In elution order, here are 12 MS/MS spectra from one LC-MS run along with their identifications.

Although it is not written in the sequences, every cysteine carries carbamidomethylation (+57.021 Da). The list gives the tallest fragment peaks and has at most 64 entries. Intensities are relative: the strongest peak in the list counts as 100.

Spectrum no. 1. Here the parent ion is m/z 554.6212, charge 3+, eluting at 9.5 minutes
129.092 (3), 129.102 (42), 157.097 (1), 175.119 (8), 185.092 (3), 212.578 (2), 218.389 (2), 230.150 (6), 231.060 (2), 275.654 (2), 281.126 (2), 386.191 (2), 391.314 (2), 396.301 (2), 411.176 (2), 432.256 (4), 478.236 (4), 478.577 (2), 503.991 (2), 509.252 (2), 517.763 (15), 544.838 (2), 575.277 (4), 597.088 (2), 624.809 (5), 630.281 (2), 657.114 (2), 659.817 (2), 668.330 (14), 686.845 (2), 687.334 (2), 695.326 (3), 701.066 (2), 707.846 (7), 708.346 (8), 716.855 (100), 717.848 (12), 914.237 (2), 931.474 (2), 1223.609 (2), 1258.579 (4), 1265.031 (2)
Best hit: TKPSVDSTREEKER
Est. probability: 0.99
Assigned peaks: [(175.119, "y1"), (432.256, "y3"), (517.763, "y8(2+)"), (575.277, "y9(2+)"), (624.809, "y10(2+)"), (668.330, "y11(2+)"), (716.855, "y12(2+)"), (478.236, "y12(3+)"), (230.150, "b2"), (509.252, "y8-17(2+)"), (659.817, "y11-17(2+)"), (707.846, "y12-18(2+)"), (708.346, "y12-17(2+)"), (157.097, "int(PS-28)"), (185.092, "int(PS)")]

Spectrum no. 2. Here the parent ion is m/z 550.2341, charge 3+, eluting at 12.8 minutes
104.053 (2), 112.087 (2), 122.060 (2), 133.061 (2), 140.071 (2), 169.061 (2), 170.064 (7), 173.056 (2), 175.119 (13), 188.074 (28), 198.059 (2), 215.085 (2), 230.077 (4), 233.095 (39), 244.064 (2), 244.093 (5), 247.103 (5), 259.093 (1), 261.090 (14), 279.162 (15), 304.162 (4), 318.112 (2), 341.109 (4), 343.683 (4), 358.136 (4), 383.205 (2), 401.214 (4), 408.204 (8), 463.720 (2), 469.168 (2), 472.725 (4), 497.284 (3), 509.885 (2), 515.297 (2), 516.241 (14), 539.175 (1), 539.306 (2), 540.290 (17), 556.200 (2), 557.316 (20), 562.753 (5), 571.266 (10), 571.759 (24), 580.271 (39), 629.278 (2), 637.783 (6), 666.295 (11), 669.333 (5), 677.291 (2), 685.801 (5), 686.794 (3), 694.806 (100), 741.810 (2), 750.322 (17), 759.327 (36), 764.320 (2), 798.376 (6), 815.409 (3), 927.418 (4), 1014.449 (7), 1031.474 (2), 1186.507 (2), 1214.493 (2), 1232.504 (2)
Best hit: MEGGDQSEEEPRER
Est. probability: 0.99
Assigned peaks: [(175.119, "y1"), (304.162, "y2"), (557.316, "y4"), (279.162, "y4(2+)"), (343.683, "y5(2+)"), (815.409, "y6"), (408.204, "y6(2+)"), (472.725, "y7(2+)"), (1031.474, "y8"), (516.241, "y8(2+)"), (580.271, "y9(2+)"), (637.783, "y10(2+)"), (666.295, "y11(2+)"), (694.806, "y12(2+)"), (759.327, "y13(2+)"), (261.090, "b2"), (318.112, "b3"), (539.306, "y4-18"), (540.290, "y4-17"), (669.333, "y5-17"), (798.376, "y6-17"), (927.418, "y7-17"), (463.720, "y7-18(2+)"), (1014.449, "y8-17"), (571.266, "y9-18(2+)"), (571.759, "y9-17(2+)"), (685.801, "y12-18(2+)"), (750.322, "y13-18(2+)"), (233.095, "a2"), (173.056, "int(GD)"), (230.077, "int(GGD)"), (244.093, "int(DQ)"), (259.093, "int(EE)"), (358.136, "int(GGDQ)"), (383.205, "int(EPR)"), (104.053, "Imm-M"), (112.087, "Imm-R-17")]

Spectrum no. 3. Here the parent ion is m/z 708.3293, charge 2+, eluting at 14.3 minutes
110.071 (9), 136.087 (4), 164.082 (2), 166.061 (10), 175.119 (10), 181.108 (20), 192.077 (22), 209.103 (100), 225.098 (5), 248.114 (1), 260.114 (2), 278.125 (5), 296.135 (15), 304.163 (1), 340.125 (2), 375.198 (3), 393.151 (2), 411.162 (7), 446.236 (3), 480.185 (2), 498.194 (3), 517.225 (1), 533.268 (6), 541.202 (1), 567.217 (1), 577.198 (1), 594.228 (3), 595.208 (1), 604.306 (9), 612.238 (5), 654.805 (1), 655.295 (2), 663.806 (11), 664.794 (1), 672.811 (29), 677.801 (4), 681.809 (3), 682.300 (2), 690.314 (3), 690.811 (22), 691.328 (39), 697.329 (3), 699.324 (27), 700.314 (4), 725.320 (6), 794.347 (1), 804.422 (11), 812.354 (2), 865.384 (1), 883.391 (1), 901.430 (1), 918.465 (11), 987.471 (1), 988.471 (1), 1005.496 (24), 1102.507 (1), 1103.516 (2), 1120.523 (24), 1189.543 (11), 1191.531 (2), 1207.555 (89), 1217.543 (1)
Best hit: AHSDSNLSASAAER
Est. probability: 0.99
Assigned peaks: [(175.119, "y1"), (304.163, "y2"), (375.198, "y3"), (446.236, "y4"), (533.268, "y5"), (604.306, "y6"), (804.422, "y8"), (918.465, "y9"), (1005.496, "y10"), (1120.523, "y11"), (1207.555, "y12"), (672.811, "y13(2+)"), (209.103, "b2"), (296.135, "b3"), (411.162, "b4"), (498.194, "b5"), (612.238, "b6"), (725.320, "b7"), (812.354, "b8"), (883.391, "b9"), (901.430, "y9-17"), (988.471, "y10-17"), (1102.507, "y11-18"), (1189.543, "y12-18"), (663.806, "y13-18(2+)"), (278.125, "b3-18"), (393.151, "b4-18"), (480.185, "b5-18"), (594.228, "b6-18"), (595.208, "b6-17"), (794.347, "b8-18"), (865.384, "b9-18"), (181.108, "a2"), (697.329, "a7"), (699.324, "parent-18(2+)"), (225.098, "int(HS)"), (340.125, "int(HSD)"), (110.071, "Imm-H"), (1103.516, "y11-18 13C")]

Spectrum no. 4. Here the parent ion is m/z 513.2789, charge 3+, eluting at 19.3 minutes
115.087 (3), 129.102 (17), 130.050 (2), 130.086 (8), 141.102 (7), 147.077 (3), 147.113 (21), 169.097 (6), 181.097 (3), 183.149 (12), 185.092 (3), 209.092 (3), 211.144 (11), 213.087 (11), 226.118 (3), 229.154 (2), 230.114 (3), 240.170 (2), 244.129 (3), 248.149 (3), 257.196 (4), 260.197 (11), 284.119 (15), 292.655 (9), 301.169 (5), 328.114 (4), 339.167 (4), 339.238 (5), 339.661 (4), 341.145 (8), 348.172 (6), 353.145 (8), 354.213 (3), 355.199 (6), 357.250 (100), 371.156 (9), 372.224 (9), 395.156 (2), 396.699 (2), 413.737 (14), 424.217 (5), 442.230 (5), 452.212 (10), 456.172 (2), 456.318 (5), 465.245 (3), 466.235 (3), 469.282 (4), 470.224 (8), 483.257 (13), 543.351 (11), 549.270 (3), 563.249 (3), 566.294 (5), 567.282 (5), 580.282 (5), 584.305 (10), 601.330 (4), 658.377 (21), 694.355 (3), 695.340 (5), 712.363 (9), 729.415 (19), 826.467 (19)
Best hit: KKDPDQPADSVPLK
Est. probability: 0.99
Assigned peaks: [(147.113, "y1"), (260.197, "y2"), (357.250, "y3"), (456.318, "y4"), (543.351, "y5"), (658.377, "y6"), (729.415, "y7"), (826.467, "y8"), (413.737, "y8(2+)"), (257.196, "b2"), (129.102, "b2(2+)"), (372.224, "b3"), (469.282, "b4"), (584.305, "b5"), (292.655, "b5(2+)"), (712.363, "b6"), (130.086, "y1-17"), (339.238, "y3-18"), (240.170, "b2-17"), (354.213, "b3-18"), (355.199, "b3-17"), (566.294, "b5-18"), (567.282, "b5-17"), (694.355, "b6-18"), (695.340, "b6-17"), (348.172, "b6-17(2+)"), (396.699, "b7-17(2+)"), (141.102, "int(PA-28)"), (169.097, "int(PA)"), (183.149, "int(PL-28)"), (185.092, "int(DP-28)"), (211.144, "int(PL)"), (213.087, "int(DP)"), (226.118, "int(QP)"), (244.129, "int(KD)"), (328.114, "int(DPD)"), (341.145, "int(PDQ)"), (371.156, "int(PADS)"), (456.172, "int(DPDQ)"), (470.224, "int(PADSV)")]

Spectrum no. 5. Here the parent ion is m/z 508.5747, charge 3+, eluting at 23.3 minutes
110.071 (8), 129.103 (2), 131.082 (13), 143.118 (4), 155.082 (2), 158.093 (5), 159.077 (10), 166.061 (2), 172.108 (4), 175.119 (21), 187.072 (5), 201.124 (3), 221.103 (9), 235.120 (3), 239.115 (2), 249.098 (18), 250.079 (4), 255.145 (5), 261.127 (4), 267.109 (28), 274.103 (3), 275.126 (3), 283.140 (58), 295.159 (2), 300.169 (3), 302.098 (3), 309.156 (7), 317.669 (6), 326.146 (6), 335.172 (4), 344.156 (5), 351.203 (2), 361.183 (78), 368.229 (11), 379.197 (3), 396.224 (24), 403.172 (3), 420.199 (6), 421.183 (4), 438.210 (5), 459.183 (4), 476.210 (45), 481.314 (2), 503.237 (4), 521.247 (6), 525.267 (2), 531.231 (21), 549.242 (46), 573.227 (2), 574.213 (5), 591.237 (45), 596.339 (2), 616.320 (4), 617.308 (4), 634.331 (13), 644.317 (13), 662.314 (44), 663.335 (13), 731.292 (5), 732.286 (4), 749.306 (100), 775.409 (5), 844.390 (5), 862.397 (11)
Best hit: EHPGQLLSADDGER
Est. probability: 0.99
Assigned peaks: [(175.119, "y1"), (361.183, "y3"), (476.210, "y4"), (591.237, "y5"), (749.306, "y7"), (862.397, "y8"), (267.109, "b2"), (421.183, "b4"), (549.242, "b5"), (275.126, "b5(2+)"), (775.409, "b7"), (158.093, "y1-17"), (344.156, "y3-17"), (459.183, "y4-17"), (573.227, "y5-18"), (574.213, "y5-17"), (731.292, "y7-18"), (732.286, "y7-17"), (249.098, "b2-18"), (403.172, "b4-18"), (531.231, "b5-18"), (644.317, "b6-18"), (239.115, "a2"), (521.247, "a5"), (131.082, "int(SA-28)"), (155.082, "int(PG)"), (159.077, "int(SA)"), (187.072, "int(AD)"), (201.124, "int(LS)"), (235.120, "int(HP)"), (274.103, "int(SAD)"), (283.140, "int(PGQ)"), (302.098, "int(ADD)"), (396.224, "int(PGQL)"), (420.199, "int(HPGQ)"), (596.339, "int(PGQLLS)"), (110.071, "Imm-H")]

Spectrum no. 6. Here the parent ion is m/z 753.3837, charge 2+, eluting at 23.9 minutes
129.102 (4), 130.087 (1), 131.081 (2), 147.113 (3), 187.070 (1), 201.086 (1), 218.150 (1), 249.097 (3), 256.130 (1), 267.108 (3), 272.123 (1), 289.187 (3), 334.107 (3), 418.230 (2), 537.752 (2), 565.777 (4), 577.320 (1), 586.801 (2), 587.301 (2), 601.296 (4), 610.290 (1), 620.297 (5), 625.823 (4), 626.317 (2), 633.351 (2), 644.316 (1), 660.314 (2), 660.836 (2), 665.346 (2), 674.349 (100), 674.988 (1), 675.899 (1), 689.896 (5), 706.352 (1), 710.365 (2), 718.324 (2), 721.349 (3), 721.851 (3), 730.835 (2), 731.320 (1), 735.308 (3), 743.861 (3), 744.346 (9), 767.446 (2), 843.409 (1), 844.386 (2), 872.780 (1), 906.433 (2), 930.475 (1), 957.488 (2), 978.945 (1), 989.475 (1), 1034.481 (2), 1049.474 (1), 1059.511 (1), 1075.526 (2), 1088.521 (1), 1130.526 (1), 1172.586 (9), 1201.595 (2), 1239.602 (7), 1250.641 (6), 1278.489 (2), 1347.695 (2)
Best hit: SAPPEEQHLVEAAK
Est. probability: 0.99
Assigned peaks: [(147.113, "y1"), (218.150, "y2"), (289.187, "y3"), (418.230, "y4"), (767.446, "y7"), (1250.641, "y11"), (625.823, "y11(2+)"), (1347.695, "y12"), (674.349, "y12(2+)"), (256.130, "b3"), (989.475, "b9"), (129.102, "y1-18"), (130.087, "y1-17"), (665.346, "y12-18(2+)"), (131.081, "a2"), (201.086, "int(EA)"), (272.123, "int(EAA)")]

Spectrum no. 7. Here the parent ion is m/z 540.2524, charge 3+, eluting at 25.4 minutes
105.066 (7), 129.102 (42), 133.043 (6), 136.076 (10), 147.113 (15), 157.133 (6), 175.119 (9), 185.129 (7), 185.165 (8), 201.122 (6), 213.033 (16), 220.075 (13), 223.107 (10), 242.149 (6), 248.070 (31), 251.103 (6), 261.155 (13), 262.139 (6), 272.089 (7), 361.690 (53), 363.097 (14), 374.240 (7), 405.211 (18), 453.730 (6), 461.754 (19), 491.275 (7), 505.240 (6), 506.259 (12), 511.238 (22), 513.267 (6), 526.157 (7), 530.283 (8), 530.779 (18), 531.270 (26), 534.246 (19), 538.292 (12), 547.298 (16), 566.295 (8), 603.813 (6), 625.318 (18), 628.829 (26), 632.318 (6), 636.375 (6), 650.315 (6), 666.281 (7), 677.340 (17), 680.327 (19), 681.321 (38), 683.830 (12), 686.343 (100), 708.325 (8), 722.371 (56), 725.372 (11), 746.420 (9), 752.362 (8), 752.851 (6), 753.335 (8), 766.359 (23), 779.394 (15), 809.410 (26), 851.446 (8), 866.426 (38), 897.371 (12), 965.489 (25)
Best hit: SCDYKVGSPSYLDK
Est. probability: 0.99
Assigned peaks: [(147.113, "y1"), (262.139, "y2"), (538.292, "y4"), (625.318, "y5"), (722.371, "y6"), (361.690, "y6(2+)"), (809.410, "y7"), (405.211, "y7(2+)"), (866.426, "y8"), (965.489, "y9"), (547.298, "y10(2+)"), (628.829, "y11(2+)"), (686.343, "y12(2+)"), (766.359, "y13(2+)"), (511.238, "y13(3+)"), (248.070, "b2"), (363.097, "b3"), (526.157, "b4"), (897.371, "b8"), (129.102, "y1-18"), (677.340, "y12-18(2+)"), (220.075, "a2"), (534.246, "parent-18(3+)"), (223.107, "int(SY-28)"), (251.103, "int(SY)"), (506.259, "int(DYKV)"), (133.043, "Imm-C(cam)"), (136.076, "Imm-Y")]

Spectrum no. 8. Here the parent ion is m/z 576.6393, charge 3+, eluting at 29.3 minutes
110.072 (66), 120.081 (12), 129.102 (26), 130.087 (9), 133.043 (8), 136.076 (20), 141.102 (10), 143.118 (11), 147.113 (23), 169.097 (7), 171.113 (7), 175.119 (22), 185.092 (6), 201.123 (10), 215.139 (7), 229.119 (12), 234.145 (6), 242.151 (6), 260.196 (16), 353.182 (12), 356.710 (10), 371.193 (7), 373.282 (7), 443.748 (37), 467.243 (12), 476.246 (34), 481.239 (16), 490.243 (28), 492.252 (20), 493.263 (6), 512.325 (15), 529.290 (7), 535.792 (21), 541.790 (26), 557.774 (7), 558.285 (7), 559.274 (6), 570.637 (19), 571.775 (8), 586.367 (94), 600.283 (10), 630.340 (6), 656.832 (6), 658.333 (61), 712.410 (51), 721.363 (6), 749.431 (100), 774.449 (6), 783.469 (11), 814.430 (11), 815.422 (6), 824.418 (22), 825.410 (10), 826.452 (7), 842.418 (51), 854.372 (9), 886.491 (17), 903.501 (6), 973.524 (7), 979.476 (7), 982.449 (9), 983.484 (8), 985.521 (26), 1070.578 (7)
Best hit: MRQLEPSHYGLQLR
Est. probability: 0.99
Assigned peaks: [(175.119, "y1"), (586.367, "y5"), (749.431, "y6"), (886.491, "y7"), (443.748, "y7(2+)"), (973.524, "y8"), (1070.578, "y9"), (535.792, "y9(2+)"), (529.290, "b4"), (658.333, "b5"), (842.418, "b7"), (979.476, "b8"), (490.243, "b8(2+)"), (571.775, "b9(2+)"), (600.283, "b10(2+)"), (656.832, "b11(2+)"), (512.325, "y4-17"), (824.418, "b7-18"), (481.239, "b8-18(2+)"), (630.340, "a5"), (814.430, "a7"), (570.637, "parent-18(3+)"), (143.118, "int(GL-28)"), (171.113, "int(GL)"), (185.092, "int(PS)"), (242.151, "int(QL)"), (353.182, "int(QLE-18)"), (371.193, "int(QLE)"), (110.072, "Imm-H"), (136.076, "Imm-Y")]

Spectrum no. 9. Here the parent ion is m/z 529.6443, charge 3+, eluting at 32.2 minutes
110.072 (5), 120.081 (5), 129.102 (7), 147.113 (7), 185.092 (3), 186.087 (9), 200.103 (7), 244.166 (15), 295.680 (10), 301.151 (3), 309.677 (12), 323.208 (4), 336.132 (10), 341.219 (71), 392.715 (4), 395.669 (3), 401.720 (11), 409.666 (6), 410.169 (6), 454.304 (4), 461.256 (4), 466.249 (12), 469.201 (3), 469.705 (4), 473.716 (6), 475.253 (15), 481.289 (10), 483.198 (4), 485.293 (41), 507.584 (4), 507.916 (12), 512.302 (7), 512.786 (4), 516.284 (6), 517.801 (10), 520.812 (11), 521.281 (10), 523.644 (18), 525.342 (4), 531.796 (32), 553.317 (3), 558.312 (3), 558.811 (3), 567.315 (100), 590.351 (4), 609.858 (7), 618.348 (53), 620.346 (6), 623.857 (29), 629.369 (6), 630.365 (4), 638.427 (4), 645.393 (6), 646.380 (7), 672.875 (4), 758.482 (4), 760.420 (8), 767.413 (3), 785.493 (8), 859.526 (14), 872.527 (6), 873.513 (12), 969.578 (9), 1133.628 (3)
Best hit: RPNLHPSFIAIPPK
Est. probability: 0.99
Assigned peaks: [(147.113, "y1"), (244.166, "y2"), (341.219, "y3"), (454.304, "y4"), (525.342, "y5"), (638.427, "y6"), (785.493, "y7"), (872.527, "y8"), (969.578, "y9"), (485.293, "y9(2+)"), (481.289, "b4"), (618.348, "b5"), (309.677, "b5(2+)"), (401.720, "b7(2+)"), (475.253, "b8(2+)"), (531.796, "b9(2+)"), (1133.628, "b10"), (567.315, "b10(2+)"), (623.857, "b11(2+)"), (129.102, "y1-18"), (323.208, "y3-18"), (392.715, "b7-18(2+)"), (466.249, "b8-18(2+)"), (558.312, "b10-18(2+)"), (590.351, "a5"), (523.644, "parent-18(3+)"), (185.092, "int(PS)"), (516.284, "int(PSFIA)"), (629.369, "int(PSFIAI)"), (110.072, "Imm-H"), (120.081, "Imm-F"), (558.811, "b10-18(2+) 13C")]

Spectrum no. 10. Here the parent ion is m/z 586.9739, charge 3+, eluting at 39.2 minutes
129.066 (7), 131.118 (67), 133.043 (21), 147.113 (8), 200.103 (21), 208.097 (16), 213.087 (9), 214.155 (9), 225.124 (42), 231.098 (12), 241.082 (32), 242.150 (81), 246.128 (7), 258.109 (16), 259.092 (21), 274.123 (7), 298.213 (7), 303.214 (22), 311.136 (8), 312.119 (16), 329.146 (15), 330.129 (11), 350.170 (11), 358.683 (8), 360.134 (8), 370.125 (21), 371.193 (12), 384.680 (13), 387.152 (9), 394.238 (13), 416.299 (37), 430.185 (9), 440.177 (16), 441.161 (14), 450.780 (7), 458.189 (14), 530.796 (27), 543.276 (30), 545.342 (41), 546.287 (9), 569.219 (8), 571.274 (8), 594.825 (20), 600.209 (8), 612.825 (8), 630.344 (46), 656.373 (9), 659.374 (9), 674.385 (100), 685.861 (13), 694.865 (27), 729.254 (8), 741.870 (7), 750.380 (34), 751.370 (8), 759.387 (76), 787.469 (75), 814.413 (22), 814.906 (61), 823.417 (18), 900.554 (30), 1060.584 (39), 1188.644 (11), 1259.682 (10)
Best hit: IQEEAQCLIEELRK
Est. probability: 0.99
Assigned peaks: [(147.113, "y1"), (303.214, "y2"), (416.299, "y3"), (545.342, "y4"), (674.385, "y5"), (787.469, "y6"), (394.238, "y6(2+)"), (900.554, "y7"), (450.780, "y7(2+)"), (1060.584, "y8"), (530.796, "y8(2+)"), (1188.644, "y9"), (594.825, "y9(2+)"), (1259.682, "y10"), (630.344, "y10(2+)"), (694.865, "y11(2+)"), (759.387, "y12(2+)"), (823.417, "y13(2+)"), (242.150, "b2"), (371.193, "b3"), (571.274, "b5"), (656.373, "y5-18"), (685.861, "y11-18(2+)"), (750.380, "y12-18(2+)"), (814.413, "y13-18(2+)"), (814.906, "y13-17(2+)"), (225.124, "b2-17"), (214.155, "a2"), (543.276, "a5"), (200.103, "int(AQ)"), (231.098, "int(EE-28)"), (241.082, "int(EE-18)"), (246.128, "int(CL-28)"), (258.109, "int(QE)"), (259.092, "int(EE)"), (274.123, "int(CL)"), (311.136, "int(EAQ-18)"), (312.119, "int(EEA-18)"), (329.146, "int(EAQ)"), (330.129, "int(EEA)"), (360.134, "int(AQC)"), (387.152, "int(QEE)"), (458.189, "int(QEEA)"), (133.043, "Imm-C(cam)")]

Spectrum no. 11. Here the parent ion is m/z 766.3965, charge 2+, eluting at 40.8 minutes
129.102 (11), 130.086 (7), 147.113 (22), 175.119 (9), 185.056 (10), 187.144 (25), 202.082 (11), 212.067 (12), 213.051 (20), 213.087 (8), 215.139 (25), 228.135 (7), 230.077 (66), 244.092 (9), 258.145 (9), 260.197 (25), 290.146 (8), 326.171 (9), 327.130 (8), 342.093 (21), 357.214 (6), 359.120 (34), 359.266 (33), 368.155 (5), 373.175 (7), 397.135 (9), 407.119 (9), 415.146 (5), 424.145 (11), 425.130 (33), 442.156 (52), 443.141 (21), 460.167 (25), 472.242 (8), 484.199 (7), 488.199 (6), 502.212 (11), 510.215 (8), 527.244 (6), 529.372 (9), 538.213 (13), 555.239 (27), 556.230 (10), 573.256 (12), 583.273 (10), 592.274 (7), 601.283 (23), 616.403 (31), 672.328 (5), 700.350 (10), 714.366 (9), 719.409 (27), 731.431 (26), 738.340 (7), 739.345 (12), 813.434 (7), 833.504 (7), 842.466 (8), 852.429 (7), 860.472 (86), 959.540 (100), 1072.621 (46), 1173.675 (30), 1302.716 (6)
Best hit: DNETLVEDSGIVLK
Est. probability: 0.99
Assigned peaks: [(147.113, "y1"), (260.197, "y2"), (359.266, "y3"), (529.372, "y5"), (616.403, "y6"), (731.431, "y7"), (860.472, "y8"), (959.540, "y9"), (1072.621, "y10"), (1173.675, "y11"), (1302.716, "y12"), (230.077, "b2"), (359.120, "b3"), (460.167, "b4"), (573.256, "b5"), (129.102, "y1-18"), (130.086, "y1-17"), (357.214, "y7-18(2+)"), (842.466, "y8-18"), (212.067, "b2-18"), (213.051, "b2-17"), (342.093, "b3-17"), (442.156, "b4-18"), (443.141, "b4-17"), (555.239, "b5-18"), (556.230, "b5-17"), (202.082, "a2"), (187.144, "int(TL-28)"), (215.139, "int(TL)"), (244.092, "int(NE)"), (258.145, "int(SGI)"), (373.175, "int(DSGI)")]

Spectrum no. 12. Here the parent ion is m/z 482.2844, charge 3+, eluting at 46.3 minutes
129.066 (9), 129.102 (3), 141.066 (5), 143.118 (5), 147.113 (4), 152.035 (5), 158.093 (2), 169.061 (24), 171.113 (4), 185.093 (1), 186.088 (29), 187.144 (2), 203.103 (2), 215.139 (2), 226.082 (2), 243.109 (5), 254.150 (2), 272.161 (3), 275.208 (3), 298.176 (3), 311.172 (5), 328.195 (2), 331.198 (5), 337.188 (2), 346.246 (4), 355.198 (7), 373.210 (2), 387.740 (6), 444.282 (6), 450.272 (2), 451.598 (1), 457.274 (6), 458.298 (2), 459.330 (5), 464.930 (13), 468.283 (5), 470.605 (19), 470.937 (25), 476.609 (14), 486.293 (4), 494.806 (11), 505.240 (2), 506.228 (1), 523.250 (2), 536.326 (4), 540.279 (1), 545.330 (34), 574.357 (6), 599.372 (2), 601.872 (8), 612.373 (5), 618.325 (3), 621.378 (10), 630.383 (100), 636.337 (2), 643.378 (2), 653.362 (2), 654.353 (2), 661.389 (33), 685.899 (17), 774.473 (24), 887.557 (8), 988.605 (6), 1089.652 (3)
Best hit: GQGLTTLLSDLAKK
Est. probability: 0.99
Assigned peaks: [(147.113, "y1"), (275.208, "y2"), (346.246, "y3"), (459.330, "y4"), (574.357, "y5"), (661.389, "y6"), (331.198, "y6(2+)"), (774.473, "y7"), (387.740, "y7(2+)"), (887.557, "y8"), (444.282, "y8(2+)"), (988.605, "y9"), (494.806, "y9(2+)"), (1089.652, "y10"), (545.330, "y10(2+)"), (601.872, "y11(2+)"), (630.383, "y12(2+)"), (186.088, "b2"), (243.109, "b3"), (129.102, "y1-18"), (643.378, "y6-18"), (486.293, "y9-17(2+)"), (536.326, "y10-18(2+)"), (621.378, "y12-18(2+)"), (685.899, "y13-17(2+)"), (169.061, "b2-17"), (226.082, "b3-17"), (540.279, "b6-18"), (653.362, "b7-18"), (654.353, "b7-17"), (158.093, "a2"), (476.609, "parent-17(3+)"), (143.118, "int(GL-28)"), (171.113, "int(GL)"), (185.093, "int(TT-18)"), (187.144, "int(LT-28)"), (203.103, "int(TT)"), (215.139, "int(LT)"), (254.150, "int(GLT-18)"), (272.161, "int(GLT)"), (373.210, "int(GLTT)")]

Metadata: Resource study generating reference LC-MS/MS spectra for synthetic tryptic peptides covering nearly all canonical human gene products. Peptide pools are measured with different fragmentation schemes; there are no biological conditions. The sample: run type: standard. The technique used to fragment the peptides was HCD. No biological sample was used; the peptides were synthesised.